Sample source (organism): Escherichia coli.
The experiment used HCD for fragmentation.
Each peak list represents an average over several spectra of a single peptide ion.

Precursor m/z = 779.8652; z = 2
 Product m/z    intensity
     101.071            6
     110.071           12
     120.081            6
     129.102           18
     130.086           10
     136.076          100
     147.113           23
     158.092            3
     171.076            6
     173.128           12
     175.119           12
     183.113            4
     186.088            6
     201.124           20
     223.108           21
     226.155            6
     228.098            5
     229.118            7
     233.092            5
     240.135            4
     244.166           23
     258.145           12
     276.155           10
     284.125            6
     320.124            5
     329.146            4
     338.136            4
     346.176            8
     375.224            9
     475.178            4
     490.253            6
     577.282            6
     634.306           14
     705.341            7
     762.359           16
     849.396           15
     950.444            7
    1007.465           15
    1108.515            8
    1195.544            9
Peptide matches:
- LSYSTGTSGAGSDVEK: 99%
Chemical formula: C64H103N17O28 | Bond coverage: 14 of 15 | Source protein: Phosphate acetyltransferase (pta, P0A9M8) | Position in protein: 589-604 | Protein's organism: Escherichia coli | Order not shown by the fragments: L1-S2
Assigned peaks:
136.076 imm(Y)
147.113 y1
201.124 b2
129.102 y1-H2O
762.359 y8
849.396 y9
1007.465 y11
634.306 y6
173.128 a2
258.145 y2-H2O
130.086 y1-NH3
276.155 y2
375.224 y3
1195.544 y13
346.176 b3-H2O
1108.515 y12
229.118 int. VE
705.341 y7
950.444 y10
577.282 y5
490.253 y4
186.088 int. GAG
320.124 int. SYS-H2O
183.113 b2-H2O
338.136 int. SYS